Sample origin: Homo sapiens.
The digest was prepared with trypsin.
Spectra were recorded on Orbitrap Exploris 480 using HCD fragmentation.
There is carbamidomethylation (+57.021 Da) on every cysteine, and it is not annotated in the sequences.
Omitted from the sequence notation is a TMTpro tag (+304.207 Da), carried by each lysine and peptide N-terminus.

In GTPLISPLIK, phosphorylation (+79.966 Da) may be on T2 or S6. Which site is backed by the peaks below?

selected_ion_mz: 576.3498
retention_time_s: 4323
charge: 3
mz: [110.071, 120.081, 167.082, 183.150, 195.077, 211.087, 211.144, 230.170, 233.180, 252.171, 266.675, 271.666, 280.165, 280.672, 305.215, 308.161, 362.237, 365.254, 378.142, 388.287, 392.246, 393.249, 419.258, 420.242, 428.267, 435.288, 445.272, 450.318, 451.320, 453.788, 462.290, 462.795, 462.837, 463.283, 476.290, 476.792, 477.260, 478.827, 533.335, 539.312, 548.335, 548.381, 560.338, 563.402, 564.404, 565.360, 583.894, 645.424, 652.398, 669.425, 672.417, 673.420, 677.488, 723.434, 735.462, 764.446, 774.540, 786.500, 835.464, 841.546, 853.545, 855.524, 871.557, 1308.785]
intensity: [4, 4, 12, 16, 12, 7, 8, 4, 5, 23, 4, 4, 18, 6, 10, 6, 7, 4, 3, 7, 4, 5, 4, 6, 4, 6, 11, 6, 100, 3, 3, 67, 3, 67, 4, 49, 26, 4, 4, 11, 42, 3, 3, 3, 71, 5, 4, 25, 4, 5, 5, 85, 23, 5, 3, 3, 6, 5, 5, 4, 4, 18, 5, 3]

The signal assigned to b2 at 463.283, b4 at 673.420 and b5 at 786.500 is compatible with S6 and not with T2. The modification lies on S6, hence GTPLIS(+79.97)PLIK.

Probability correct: 0.99
Fragment ions: PL-CO internal (183.15); PL internal (211.14); intact tag (305.22); b1 (362.24); IS(+79.97)P internal (378.14); a2 (435.29); b2-H2O (445.27); y1 (451.32); b2 (463.28); y6-H3PO4++ (478.83); b3 (560.34); y2 (564.40); y8-H3PO4++ (583.89); a4 (645.42); b4 (673.42); y3 (677.49); y4 (774.54); b5 (786.50); b6-H3PO4 (855.52)